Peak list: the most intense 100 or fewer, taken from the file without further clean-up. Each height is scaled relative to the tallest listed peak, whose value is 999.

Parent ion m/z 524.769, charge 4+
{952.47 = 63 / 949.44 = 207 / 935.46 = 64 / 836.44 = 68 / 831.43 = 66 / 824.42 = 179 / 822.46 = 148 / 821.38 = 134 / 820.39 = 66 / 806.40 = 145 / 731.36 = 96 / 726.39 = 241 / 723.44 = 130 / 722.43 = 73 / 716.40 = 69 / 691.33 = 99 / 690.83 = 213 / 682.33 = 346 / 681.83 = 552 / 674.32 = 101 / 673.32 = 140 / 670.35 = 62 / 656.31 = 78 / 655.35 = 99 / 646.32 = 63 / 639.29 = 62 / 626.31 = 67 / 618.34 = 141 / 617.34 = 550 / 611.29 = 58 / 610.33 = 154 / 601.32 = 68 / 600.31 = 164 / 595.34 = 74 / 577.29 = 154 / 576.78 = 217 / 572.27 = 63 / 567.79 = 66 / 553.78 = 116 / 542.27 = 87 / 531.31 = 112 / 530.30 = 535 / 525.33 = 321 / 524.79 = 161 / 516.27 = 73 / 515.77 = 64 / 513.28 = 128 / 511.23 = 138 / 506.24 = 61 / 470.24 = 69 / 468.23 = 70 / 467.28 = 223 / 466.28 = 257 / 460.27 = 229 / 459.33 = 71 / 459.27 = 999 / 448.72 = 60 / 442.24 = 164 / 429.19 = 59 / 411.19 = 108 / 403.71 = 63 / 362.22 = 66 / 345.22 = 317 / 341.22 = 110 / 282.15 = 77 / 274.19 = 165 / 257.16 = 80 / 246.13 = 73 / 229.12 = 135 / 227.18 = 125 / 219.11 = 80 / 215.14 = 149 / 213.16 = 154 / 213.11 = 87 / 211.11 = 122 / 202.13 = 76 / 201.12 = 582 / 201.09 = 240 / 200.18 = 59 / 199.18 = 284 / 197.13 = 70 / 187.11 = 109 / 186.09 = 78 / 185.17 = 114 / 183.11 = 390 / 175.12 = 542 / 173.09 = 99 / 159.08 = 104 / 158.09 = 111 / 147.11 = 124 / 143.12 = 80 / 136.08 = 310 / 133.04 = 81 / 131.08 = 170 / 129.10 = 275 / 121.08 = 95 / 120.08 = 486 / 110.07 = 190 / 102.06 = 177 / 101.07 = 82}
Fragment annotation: 101.07 Q immonium, 102.06 a(1)+, 110.07 H immonium, 131.08 internal SA-CO, 133.04 C(cam) immonium, 158.09 y(1)-NH3+, 159.08 internal SA, 173.09 internal AE-CO, 175.12 y(1)+, 186.09 internal QG, 187.11 internal VS, 199.18 internal IL-CO, 200.18 internal IL-CO 13C, 201.09 internal AE, 201.12 a(2)+, 202.13 a(2)+ 13C, 211.11 b(2)-H2O+, 227.18 internal IL, 229.12 b(2)+, 257.16 y(2)-NH3+, 274.19 y(2)+, 282.15 b(3)-H2O+, 345.22 y(3)+, 411.19 b(4)-H2O+, 429.19 b(4)+, 442.24 y(4)-NH3+, 459.27 y(4)+, 460.27 y(4)+ 13C, 511.23 b(9)-H2O++, 513.28 y(5)-NH3+, 530.30 y(5)+, 531.31 y(5)+ 13C, 576.78 b(10)++, 600.31 y(6)-NH3+, 617.34 y(6)+, 618.34 y(6)+ 13C, 681.83 b(12)-H2O++, 682.33 b(12)-H2O++ 13C, 690.83 b(12)++, 691.33 b(12)++ 13C, 716.40 y(7)+, 731.36 b(13)-H2O++, 831.43 y(8)+, 952.47 b(18)-H2O++
Top hit: EVAEQGKHC(cam)ILDVSANAVR
Confidence: 99%
Could also be: n/a
Monoisotopic mass: 2095.0480 Da | Backbone bonds with an ion: 11 of 18 | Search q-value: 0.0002 | Observed mass: 2095.047 Da | Order not fixed by the main ion series: E1-V2, A3-E4, Q5-I10

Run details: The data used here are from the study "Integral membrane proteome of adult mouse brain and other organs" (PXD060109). Sample origin: Mus musculus. The digest was prepared with trypsin.